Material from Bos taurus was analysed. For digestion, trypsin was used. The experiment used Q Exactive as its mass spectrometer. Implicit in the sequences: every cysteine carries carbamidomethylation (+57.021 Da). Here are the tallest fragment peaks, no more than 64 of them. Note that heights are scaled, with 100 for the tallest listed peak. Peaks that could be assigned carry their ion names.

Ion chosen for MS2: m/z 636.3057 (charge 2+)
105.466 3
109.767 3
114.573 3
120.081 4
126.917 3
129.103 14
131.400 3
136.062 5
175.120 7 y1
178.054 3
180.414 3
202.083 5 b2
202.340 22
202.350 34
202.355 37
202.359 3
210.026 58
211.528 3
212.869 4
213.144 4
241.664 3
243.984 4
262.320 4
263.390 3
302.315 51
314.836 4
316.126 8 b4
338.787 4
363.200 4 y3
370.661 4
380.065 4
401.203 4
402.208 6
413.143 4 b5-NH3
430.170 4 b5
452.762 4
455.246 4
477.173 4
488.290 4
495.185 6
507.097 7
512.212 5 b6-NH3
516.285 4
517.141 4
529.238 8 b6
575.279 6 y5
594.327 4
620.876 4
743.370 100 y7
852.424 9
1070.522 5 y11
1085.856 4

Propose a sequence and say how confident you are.
NSGGNVPAPDSTR
Estimated probability: 0.99

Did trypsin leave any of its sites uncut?
Missed cleavages: none.